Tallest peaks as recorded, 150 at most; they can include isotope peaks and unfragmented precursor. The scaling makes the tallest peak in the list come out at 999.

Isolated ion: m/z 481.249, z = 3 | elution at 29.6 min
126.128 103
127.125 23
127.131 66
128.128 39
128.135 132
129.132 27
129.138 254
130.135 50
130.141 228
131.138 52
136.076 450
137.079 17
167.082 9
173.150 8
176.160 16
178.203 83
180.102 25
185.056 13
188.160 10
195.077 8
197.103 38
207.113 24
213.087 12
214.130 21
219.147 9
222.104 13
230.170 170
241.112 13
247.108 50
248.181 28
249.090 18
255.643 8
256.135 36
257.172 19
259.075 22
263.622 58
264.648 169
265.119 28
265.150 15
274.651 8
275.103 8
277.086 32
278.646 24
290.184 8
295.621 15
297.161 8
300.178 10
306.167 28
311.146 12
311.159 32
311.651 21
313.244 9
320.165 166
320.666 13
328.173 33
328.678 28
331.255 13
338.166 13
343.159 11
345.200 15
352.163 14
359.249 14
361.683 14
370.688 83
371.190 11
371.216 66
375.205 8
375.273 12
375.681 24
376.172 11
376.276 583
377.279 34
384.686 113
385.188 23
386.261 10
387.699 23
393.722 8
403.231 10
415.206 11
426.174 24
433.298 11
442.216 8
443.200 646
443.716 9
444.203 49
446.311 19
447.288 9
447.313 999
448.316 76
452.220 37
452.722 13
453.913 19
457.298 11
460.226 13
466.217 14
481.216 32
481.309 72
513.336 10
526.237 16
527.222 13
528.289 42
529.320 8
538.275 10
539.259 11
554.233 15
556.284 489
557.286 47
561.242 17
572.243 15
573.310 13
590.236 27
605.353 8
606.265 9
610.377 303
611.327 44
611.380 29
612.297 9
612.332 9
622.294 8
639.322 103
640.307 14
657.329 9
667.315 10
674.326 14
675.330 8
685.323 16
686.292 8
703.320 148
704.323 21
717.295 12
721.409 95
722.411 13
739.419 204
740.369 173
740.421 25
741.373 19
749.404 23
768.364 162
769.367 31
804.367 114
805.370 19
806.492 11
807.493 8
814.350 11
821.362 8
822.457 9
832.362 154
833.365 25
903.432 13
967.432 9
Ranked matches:
  GRNDLM[Oxidation]EYAK[TMT6plex], 99%
Modifications: oxidation on M6 and a TMT 6/10/11-plex tag on K10
Elemental formula: C58[13C]4H101N16[15N]O20S
Share of listed intensity explained: 74%
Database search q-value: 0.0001
Protein's organism: Mus musculus
Precursor neutral mass: 1440.725 Da
Residues whose order the peaks leave open: G1-R2
Ion assignments:
126.128	reporter ion
127.125	reporter ion
127.131	reporter ion
128.128	reporter ion
128.135	reporter ion
129.132	reporter ion
129.138	reporter ion
130.135	reporter ion
130.141	reporter ion
131.138	reporter ion
136.076	imm Y
137.079	imm Y isotope
197.103	b2-17
214.130	b2
222.104	b4(2+)
230.170	whole tag
249.090	M[Oxidation]E-28 internal
259.075	M[Oxidation]E-18 internal
277.086	M[Oxidation]E internal
278.646	b5(2+)
300.178	a3
311.146	b3-17
328.173	b3
343.159	b6-18(2+)
352.163	b6(2+)
359.249	y1-17
376.276	y1
377.279	y1 isotope
415.206	a4
426.174	b4-17
443.200	b4
444.203	b4 isotope
447.313	y2
448.316	y2 isotope
528.289	a5
538.275	b5-18
539.259	b5-17
556.284	b5
557.286	b5 isotope
610.377	y3
611.380	y3 isotope
639.322	b6-64
686.292	b6-17
703.320	b6
704.323	b6 isotope
721.409	y4-18
722.411	y4-18 isotope
739.419	y4
740.421	y4 isotope
768.364	b7-64
769.367	b7-64 isotope
804.367	a7
805.370	a7 isotope
814.350	b7-18
822.457	y5-64
832.362	b7
833.365	b7 isotope

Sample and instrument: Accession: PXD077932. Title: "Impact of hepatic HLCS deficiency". Organism(s): Mus musculus. Sample conditions: run type: fraction series; material: liver; genotype: Hlcs floxed; time: 24 h fasted; tmt mix: eGFP-injected control and iCre-injected Hlcs liver knockout; fraction: 5. Proteins were proteolysed with trypsin. Instrument used: Orbitrap Fusion Lumos. Fragmentation used: HCD.